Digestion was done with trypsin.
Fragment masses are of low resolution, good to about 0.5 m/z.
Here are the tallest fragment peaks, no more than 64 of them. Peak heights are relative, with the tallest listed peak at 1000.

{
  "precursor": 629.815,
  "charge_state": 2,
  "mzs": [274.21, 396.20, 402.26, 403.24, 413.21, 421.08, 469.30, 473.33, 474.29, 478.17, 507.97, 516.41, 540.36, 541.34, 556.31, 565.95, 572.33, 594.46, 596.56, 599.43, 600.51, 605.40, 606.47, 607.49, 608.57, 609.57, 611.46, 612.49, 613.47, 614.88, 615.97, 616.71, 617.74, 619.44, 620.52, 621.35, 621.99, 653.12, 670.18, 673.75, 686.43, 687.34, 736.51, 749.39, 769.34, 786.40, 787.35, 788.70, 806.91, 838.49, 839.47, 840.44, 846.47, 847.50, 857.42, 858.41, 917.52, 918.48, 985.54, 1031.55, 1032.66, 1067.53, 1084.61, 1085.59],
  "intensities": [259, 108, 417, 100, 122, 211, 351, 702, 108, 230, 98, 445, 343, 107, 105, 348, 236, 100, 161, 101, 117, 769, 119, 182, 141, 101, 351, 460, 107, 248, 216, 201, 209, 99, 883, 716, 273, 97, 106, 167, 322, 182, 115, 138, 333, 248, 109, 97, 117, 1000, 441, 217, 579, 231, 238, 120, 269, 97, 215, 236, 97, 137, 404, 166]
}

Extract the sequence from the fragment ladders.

Precursor (2+) at m/z 629.815: neutral mass 1257.615 Da.

In the y series, reading runs from the C-terminus and begins at water plus a proton (19.018):
y2 274.21: +255.19 = possibly R + V
y3 402.26: +128.05 = K/Q
y4 473.33: +71.07 = A
y5 572.33: +99.00 = V
y6 686.43: +114.10 = N
y7 846.47: +160.04 = C(+57.02)
y8 917.52: +71.05 = A
y9 1031.55: +114.03 = N
Difference between MH+ and the last y ion: 227.07 = possibly A + R, or K/Q + V, or L/I + N

b-ion ladder, read starting at the N-terminus, from a single proton (1.007):
b? 413.21: +412.20 = an unread stretch
b? 786.40: +373.19 = an unread stretch
b? 857.42: +71.02 = A
b? 985.54: +128.12 = K/Q
b? 1084.61: +99.07 = V
From the last b ion to the whole peptide (MH+ - H2O): 156.00 = R

These steps get as far as <gap 227.07>NAC(+57.02)NVA(K/Q)VR, leaving the gaps open.

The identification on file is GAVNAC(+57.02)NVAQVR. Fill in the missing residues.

The gap of 227.07 is GAV, calculated 227.127.
Total: 1257.625 Da calculated, 1257.615 Da from the precursor.

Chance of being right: 0.99
Marked peaks: {"274.21": "y2+", "402.26": "y3+", "473.33": "y4+", "572.33": "y5+", "686.43": "y6+", "846.47": "y7+", "917.52": "y8+", "1031.55": "y9+", "516.41": "y9++", "565.95": "y10++", "413.21": "b5+", "786.40": "b8+", "857.42": "b9+", "985.54": "b10+", "1084.61": "b11+", "396.20": "b5-NH3+", "556.31": "b6-NH3+", "769.34": "b8-NH3+", "1067.53": "b11-NH3+", "620.52": "precursor-H2O++", "403.24": "y3+ 13C", "474.29": "y4+ 13C", "787.35": "b8+ 13C", "847.50": "y7+ 13C", "858.41": "b9+ 13C", "918.48": "y8+ 13C", "1032.66": "y9+ 13C", "1085.59": "b11+ 13C"}